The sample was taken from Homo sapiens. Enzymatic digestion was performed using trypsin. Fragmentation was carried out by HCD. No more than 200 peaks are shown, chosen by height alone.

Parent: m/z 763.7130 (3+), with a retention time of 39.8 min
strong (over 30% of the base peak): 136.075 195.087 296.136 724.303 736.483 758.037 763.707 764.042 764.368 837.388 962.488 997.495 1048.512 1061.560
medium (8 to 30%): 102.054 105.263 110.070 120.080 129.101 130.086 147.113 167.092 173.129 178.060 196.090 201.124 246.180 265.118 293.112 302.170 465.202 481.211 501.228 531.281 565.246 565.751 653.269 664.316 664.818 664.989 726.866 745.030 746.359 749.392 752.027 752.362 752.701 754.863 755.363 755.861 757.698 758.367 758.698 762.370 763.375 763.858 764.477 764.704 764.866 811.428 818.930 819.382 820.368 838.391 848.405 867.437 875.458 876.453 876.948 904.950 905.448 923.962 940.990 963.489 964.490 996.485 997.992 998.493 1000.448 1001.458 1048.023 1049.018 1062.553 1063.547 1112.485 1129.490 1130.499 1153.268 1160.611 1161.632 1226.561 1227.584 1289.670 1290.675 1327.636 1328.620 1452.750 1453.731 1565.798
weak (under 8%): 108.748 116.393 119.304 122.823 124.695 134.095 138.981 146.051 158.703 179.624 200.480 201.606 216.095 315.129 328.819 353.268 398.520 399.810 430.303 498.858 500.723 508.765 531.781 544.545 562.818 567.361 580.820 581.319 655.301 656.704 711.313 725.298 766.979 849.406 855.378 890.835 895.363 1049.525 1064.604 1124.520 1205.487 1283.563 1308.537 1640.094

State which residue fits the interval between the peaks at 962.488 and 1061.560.
Difference 99.072, in line with valine (V) (residue mass 99.068).

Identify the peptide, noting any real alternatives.
GHTNAGDAIYEVVSLQRESDK, probable

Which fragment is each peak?
| m/z | ion |
|---|---|
| 102.054 | E immonium |
| 110.070 | H immonium |
| 129.101 | y1-H2O |
| 130.086 | y1-NH3 |
| 136.075 | Y immonium |
| 147.113 | y1 |
| 167.092 | a2 |
| 173.129 | internal SL-CO |
| 195.087 | b2 |
| 196.090 | b2 M+1 |
| 201.124 | internal SL |
| 216.095 | internal TN |
| 265.118 | internal YE-CO |
| 293.112 | internal YE |
| 296.136 | b3 |
| 315.129 | internal AGDA |
| 481.211 | b5 |
| 500.723 | b10++ |
| 531.281 | y9++ |
| 531.781 | y9++ M+1 |
| 565.246 | b11++ |
| 565.751 | b11++ M+1 |
| 580.820 | y10++ |
| 581.319 | y10++ M+1 |
| 653.269 | b7 |
| 655.301 | b13-H2O++ |
| 664.316 | b13++ |
| 664.818 | b13++ M+1 |
| 724.303 | b8 |
| 726.866 | y12++ |
| 755.363 | b15-H2O++ |
| 755.861 | b15-H2O++ M+1 |
| 757.698 | p-H2O+++ |
| 758.037 | p-H2O+++ M+1 |
| 758.367 | p-H2O+++ M+2 |
| 758.698 | p-H2O+++ M+3 |
| 763.707 | p+++ |
| 764.042 | p+++ M+1 |
| 818.930 | y14++ |
| 819.382 | b9-H2O |
| 820.368 | b9-NH3 |
| 837.388 | b9 |
| 838.391 | b9 M+1 |
| 867.437 | y15-H2O++ |
| 875.458 | y7 |
| 904.950 | y16++ |
| 905.448 | y16++ M+1 |
| 962.488 | y8 |
| 963.489 | y8 M+1 |
| 964.490 | y8 M+2 |
| 997.495 | y18++ |
| 997.992 | y18++ M+1 |
| 998.493 | y18++ M+2 |
| 1000.448 | b10 |
| 1001.458 | b10 M+1 |
| 1048.023 | y19++ |
| 1061.560 | y9 |
| 1112.485 | b11-NH3 |
| 1129.490 | b11 |
| 1130.499 | b11 M+1 |
| 1160.611 | y10 |
| 1289.670 | y11 |
| 1290.675 | y11 M+1 |
| 1327.636 | b13 |
| 1452.750 | y12 |
| 1565.798 | y13 |

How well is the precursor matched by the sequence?
Theoretical m/z 763.7084; mass error +6.1 ppm.

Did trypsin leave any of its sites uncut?
The number of missed sites is 1: after R17.

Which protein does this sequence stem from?
Rab GTPase-activating protein 1-like (RABGAP1L, Q5R372), residues 446 to 466.